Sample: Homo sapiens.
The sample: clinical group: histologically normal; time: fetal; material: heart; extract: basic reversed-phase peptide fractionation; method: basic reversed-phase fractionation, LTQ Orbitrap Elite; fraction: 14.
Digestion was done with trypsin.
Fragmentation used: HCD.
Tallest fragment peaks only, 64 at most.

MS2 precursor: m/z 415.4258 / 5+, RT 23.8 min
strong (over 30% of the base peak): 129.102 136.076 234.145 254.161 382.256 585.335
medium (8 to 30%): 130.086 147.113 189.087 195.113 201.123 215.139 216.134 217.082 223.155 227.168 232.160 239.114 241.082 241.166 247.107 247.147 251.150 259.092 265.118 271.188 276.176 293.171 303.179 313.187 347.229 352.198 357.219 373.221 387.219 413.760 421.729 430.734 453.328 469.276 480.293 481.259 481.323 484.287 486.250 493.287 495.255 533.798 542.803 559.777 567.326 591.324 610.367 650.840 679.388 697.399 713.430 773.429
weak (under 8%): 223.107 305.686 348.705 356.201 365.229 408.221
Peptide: RPKVEYSEEELKTHISK (very high)
PTMs: none; Chemical formula: C91H149N25O30; Monoisotopic mass: 2072.0902 Da; Mass error: +1.2 ppm; Backbone bonds with an ion: 15 of 16; Taxon: Homo sapiens
Identified fragments: y1 at 147.11 | y2 at 234.15 | y3 at 347.23 | y4 at 484.29 | y5 at 585.34 | y5^2 at 293.17 | y6 at 713.43 | y6^2 at 357.22 | y7^2 at 413.76 | y7^3 at 276.18 | y9^2 at 542.80 | y11^2 at 650.84 | b2 at 254.16 | b3 at 382.26 | b4 at 481.32 | b4^2 at 241.17 | b5 at 610.37 | b5^2 at 305.69 | b6 at 773.43 | b6^2 at 387.22 | b7^2 at 430.73 | b8^2 at 495.26 | b9^2 at 559.78 | y1-H2O at 129.10 | y1-NH3 at 130.09 | y2-H2O at 216.13 | y5-H2O at 567.33 | y6-NH3^2 at 348.71 | y8-H2O^2 at 469.28 | y9-H2O^2 at 533.80 | b3-NH3 at 365.23 | b4-H2O^2 at 232.16 | b7-H2O^2 at 421.73 | b8-H2O^2 at 486.25 | a4 at 453.33 | internal SE-CO at 189.09 | internal IS at 201.12 | internal SE at 217.08 | internal HI-CO at 223.16 | internal TH at 239.11 | internal EE-H2O at 241.08 | internal HI at 251.15 | internal EE at 259.09 | internal THI at 352.20 | internal LKTH at 480.29 | immonium Y at 136.08